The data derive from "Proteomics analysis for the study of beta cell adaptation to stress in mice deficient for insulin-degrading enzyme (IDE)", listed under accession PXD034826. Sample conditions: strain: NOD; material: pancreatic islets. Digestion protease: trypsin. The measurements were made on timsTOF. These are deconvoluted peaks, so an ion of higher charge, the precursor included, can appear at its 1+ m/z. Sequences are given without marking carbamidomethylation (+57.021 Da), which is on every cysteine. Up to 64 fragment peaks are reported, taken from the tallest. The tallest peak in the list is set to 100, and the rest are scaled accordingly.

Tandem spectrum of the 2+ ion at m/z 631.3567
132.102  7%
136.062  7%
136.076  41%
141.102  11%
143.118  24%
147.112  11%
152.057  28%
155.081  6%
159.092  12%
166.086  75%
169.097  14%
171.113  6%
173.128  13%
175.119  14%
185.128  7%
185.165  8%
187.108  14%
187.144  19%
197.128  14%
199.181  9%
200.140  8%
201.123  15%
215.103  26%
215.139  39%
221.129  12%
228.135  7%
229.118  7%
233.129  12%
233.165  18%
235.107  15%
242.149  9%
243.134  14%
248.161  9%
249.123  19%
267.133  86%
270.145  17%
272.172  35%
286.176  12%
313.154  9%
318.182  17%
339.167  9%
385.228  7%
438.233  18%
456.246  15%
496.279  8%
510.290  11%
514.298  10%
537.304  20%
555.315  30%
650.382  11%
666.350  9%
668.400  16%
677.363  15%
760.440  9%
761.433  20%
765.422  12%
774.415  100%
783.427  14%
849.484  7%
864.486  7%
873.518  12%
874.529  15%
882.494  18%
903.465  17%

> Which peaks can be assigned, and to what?
mz,ion
166.086,y_1
187.108,a_2
215.103,b_2
249.123,y_2-H2O
267.133,y_2
270.145,internal-PAT
286.176,internal-SVV
456.246,internal-PATSV
496.279,b_5
555.315,internal-PATSVV
666.350,b_7-H2O
765.422,b_8-H2O
783.427,b_8
864.486,b_9-H2O
882.494,b_9

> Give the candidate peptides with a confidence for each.
VDLPATSVVITF (high)

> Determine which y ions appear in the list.
y1 and y2.

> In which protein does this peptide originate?
Polypeptide N-acetylgalactosaminyltransferase 2 (Galnt2, Q6PB93), residues 132 to 143.

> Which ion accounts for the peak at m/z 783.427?
m/z 783.427 corresponds to b_8, i.e. the first 8 residues (VDLPATSV), charge 1+.

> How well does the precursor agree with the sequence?
Calc. m/z 631.3556, error +1.8 ppm.